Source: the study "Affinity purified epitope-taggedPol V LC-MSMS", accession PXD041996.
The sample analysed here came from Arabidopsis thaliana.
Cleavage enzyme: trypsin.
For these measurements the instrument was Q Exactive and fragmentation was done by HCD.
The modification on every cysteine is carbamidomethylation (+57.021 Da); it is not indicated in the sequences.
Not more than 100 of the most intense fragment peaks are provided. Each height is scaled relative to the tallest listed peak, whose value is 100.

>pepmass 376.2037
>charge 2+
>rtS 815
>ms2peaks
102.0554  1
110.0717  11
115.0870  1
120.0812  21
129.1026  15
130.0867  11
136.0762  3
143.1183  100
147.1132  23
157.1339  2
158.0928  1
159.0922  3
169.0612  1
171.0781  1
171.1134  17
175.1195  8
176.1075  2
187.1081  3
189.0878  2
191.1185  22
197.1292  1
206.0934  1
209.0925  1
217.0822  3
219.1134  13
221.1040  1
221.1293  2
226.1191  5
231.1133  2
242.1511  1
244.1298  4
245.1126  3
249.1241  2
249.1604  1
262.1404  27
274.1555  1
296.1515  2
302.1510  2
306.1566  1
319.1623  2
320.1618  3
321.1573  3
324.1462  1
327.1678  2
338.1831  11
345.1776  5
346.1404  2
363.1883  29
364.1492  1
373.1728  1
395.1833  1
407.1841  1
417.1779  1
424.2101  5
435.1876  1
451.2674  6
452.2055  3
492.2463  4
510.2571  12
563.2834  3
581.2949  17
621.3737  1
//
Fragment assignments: immonium F at 120.0812, y(1)-H2O at 129.1026, y(1)-NH3 at 130.0867, a(2) at 143.1183, y(1) at 147.1132, b(2) at 171.1134, internal TD-CO at 189.0878, internal AF-CO at 191.1185, internal TD at 217.0822, internal AF at 219.1134, internal FT-CO at 221.1293, internal FT-H2O at 231.1133, b(3) at 242.1511, y(2)-H2O at 244.1298, y(2)-NH3 at 245.1126, internal FT at 249.1241, y(2) at 262.1404, internal AFT-H2O at 302.1510, internal AFT at 320.1618, y(3)-H2O at 345.1776, internal FTD-H2O at 346.1404, y(3) at 363.1883, internal FTD at 364.1492, internal AFTD at 435.1876, y(4)-H2O at 492.2463, y(4) at 510.2571, y(5)-H2O at 563.2834, y(5) at 581.2949
Plausible peptides: {"GLAFTDK": "98%"}
Mods: none
Formula: C34H54N8O11
Precursor error: +2.2 ppm
Share of listed intensity explained: 79%